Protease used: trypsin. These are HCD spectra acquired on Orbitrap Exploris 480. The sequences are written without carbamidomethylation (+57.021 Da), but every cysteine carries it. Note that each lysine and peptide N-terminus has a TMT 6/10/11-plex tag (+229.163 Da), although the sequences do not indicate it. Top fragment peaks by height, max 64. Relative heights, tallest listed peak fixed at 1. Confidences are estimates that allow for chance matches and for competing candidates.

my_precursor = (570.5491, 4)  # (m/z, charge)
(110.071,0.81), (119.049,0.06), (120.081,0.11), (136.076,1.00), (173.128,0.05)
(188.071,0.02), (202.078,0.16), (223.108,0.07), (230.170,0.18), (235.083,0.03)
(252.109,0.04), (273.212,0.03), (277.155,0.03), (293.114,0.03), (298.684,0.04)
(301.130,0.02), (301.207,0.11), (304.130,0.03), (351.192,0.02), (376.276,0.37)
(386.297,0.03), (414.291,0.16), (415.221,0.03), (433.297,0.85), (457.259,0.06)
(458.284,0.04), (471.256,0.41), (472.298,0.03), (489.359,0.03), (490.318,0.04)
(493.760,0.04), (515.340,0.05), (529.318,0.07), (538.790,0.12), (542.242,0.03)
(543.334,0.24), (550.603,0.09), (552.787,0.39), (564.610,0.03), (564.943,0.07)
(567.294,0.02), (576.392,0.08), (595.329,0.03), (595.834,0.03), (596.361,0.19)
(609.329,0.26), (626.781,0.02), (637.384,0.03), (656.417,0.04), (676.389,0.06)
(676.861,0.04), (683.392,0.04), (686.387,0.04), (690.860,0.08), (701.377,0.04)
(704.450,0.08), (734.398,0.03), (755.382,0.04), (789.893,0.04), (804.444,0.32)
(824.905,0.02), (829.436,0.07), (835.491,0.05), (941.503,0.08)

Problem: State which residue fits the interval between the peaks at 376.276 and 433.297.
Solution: They sit 57.021 apart, and that matches glycine (G) (residue mass 57.021).

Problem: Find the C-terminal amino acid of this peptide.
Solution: Lysine, K.

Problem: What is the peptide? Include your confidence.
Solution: EGLFQHYLYESSYGK
Estimated probability: 99%
Could also be: none

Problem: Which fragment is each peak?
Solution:
136.08: immonium Y
433.30: y2
110.07: immonium H
471.26: b6^2
552.79: b7^2
376.28: y1
804.44: b5
609.33: b8^2
596.36: y3
230.17: whole tag
120.08: immonium F
690.86: b9^2
941.50: b6
529.32: b3
676.39: b4
298.68: y3^2
683.39: y4
755.38: b10^2
789.89: b11-18^2
277.16: int(YL)
293.11: int(YE)
301.13: int(HY)

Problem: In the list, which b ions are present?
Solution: b3, b4, b5, b6, b7, b8, b9 and b10.

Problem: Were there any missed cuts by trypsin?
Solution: Zero missed sites.